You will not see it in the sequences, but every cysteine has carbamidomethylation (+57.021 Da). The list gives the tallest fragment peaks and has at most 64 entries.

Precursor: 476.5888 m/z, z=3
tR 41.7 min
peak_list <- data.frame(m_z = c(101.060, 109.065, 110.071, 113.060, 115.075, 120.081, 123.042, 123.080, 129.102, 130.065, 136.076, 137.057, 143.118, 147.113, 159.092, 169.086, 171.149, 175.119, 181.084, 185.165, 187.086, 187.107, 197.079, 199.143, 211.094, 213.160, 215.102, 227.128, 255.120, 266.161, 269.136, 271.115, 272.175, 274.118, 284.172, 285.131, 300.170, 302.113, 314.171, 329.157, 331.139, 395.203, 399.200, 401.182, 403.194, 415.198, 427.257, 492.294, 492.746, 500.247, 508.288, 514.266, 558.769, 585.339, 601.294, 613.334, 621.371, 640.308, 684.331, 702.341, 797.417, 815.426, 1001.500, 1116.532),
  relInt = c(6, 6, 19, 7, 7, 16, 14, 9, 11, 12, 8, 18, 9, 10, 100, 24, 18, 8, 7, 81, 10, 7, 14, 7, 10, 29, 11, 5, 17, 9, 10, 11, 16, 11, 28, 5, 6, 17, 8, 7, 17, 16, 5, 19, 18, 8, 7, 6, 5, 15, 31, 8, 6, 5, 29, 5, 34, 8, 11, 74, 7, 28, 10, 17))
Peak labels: 147.113 [y1], 284.172 [y2], 399.200 [y3], 500.247 [y4], 601.294 [y5], 702.341 [y6], 815.426 [y7], 1001.500 [y8], 1116.532 [y9], 558.769 [y9 2+], 213.160 [b2], 427.257 [b4], 613.334 [b5], 129.102 [y1-H2O], 266.161 [y2-H2O], 684.331 [y6-H2O], 797.417 [y7-H2O], 492.746 [y8-NH3 2+], 185.165 [a2], 585.339 [a5], 171.149 [internal VV-CO], 187.107 [internal VD-CO], 199.143 [internal VV], 215.102 [internal VD], 272.175 [internal WL-CO], 274.118 [internal DW-CO], 300.170 [internal WL], 302.113 [internal DW], 314.171 [internal VVD], 401.182 [internal VDW], 415.198 [internal DWL], 514.266 [internal VDWL], 110.071 [imm(H)], 159.092 [imm(W)]
Putative peptide: IVVDWLTTTDHK [99%]
Modifications: none | Molecular formula: C65H102N16O20 | Calculated monoisotopic mass: 1426.7456 Da | Bonds covered: 10 of 11

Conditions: Proteolytic enzyme: trypsin. Recorded with HCD fragmentation (instrument: Orbitrap Exploris 480).